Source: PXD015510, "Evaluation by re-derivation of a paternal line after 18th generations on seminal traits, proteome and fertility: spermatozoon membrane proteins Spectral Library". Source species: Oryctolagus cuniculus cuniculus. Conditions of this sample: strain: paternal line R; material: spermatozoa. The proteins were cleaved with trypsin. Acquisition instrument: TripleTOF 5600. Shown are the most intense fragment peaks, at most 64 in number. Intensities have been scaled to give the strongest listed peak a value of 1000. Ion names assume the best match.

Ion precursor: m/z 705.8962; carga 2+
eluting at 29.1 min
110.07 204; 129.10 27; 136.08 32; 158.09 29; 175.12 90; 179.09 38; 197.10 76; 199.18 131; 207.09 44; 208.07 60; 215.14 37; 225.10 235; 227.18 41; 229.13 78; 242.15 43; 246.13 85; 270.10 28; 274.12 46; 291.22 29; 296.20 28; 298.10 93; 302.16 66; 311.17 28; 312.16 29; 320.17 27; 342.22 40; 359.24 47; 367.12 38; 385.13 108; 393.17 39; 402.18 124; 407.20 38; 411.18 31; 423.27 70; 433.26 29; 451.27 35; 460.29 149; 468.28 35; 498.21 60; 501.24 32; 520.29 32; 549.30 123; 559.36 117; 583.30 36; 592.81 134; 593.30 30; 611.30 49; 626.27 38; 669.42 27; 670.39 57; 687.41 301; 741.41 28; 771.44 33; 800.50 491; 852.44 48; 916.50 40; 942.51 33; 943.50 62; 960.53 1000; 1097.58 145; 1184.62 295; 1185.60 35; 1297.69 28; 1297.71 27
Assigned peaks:
ion	m/z
y1	175.12
y3	359.24
y4	460.29
y5	559.36
y6	687.41
y7	800.50
y8	960.53
y9	1097.58
y9(2+)	549.30
y10	1184.62
y10(2+)	592.81
y11	1297.71
b2	227.18
b4	451.27
b5	611.30
b7	852.44
y1-17	158.09
y2-17	229.13
y3-17	342.22
y6-18	669.42
y6-17	670.39
y8-18	942.51
y8-17	943.50
b3-18	296.20
b4-18	433.26
a2	199.18
a4	423.27
a5	583.30
int SH-28	197.10
int TL	215.14
int SH	225.10
int LQ	242.15
int C[Carbamidomethyl]L-28	246.13
int HC[Carbamidomethyl]-28	270.10
int C[Carbamidomethyl]L	274.12
int HC[Carbamidomethyl]	298.10
int SHC[Carbamidomethyl]-18	367.12
int SHC[Carbamidomethyl]	385.13
int C[Carbamidomethyl]LQ	402.18
int HC[Carbamidomethyl]L	411.18
int LSHC[Carbamidomethyl]	498.21
Imm-H	110.07
Top hit: LLSHC[Carbamidomethyl]LQVTLAR (99%)
Modifications: carbamidomethylation on C5 | Theoretical neutral mass: 1409.7813 Da | Precursor error: -2.4 ppm | Matched intensity: 86% | Backbone bonds with an ion: 10 of 11 | Observed mass: 1409.778 Da | Residues whose order the peaks leave open: L10-A11